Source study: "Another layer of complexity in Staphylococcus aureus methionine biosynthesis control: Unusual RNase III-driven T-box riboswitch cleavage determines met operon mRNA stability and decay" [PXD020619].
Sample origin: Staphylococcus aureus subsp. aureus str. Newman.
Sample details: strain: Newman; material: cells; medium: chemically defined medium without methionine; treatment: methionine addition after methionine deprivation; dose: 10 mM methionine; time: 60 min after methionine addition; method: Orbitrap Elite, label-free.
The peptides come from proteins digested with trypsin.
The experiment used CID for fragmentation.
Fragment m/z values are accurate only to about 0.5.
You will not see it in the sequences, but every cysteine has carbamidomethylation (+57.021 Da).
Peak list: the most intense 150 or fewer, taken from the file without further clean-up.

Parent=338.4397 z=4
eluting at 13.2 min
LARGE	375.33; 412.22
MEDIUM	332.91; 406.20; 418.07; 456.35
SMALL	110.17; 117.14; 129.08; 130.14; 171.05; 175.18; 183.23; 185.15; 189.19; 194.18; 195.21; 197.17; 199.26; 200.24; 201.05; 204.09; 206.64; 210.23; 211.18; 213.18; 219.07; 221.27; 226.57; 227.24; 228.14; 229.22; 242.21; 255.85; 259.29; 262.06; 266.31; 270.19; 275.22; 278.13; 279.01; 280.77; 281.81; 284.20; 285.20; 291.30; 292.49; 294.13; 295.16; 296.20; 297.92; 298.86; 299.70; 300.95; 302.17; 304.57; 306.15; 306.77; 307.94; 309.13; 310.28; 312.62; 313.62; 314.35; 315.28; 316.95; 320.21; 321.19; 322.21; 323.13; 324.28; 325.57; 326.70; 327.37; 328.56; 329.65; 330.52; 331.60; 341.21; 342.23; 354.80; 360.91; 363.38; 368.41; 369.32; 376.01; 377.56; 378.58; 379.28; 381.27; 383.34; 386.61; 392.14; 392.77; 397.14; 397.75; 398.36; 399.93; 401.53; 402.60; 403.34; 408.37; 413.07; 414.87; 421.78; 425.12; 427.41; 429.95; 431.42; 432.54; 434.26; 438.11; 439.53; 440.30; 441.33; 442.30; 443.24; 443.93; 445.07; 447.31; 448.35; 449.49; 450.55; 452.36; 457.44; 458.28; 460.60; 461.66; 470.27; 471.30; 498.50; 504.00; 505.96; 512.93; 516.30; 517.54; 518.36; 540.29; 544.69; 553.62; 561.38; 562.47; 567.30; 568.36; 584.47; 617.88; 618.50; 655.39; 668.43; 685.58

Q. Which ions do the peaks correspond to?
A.
- y11-H2O+++ or a4, 412.22
- y10+++, 375.33
- y11+++, 418.07
- y8++, 456.35
- y5++, 284.20
- b2, 228.14
- y5, 567.30
- y9++, 512.93
- y7++, 392.14
- b3, 327.37
- y1-H2O, 129.08
- b2-NH3, 211.18
- y3-H2O, 323.13
- y5 isotope, 568.36

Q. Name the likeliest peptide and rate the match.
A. VQVIKDTPEHGK
Posterior probability: 99%
Could also be: -

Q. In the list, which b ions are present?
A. b2 and b3.

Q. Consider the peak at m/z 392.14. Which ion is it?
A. m/z 392.14 is identified as y7++, representing the last 7 residues (DTPEHGK), charge 2+.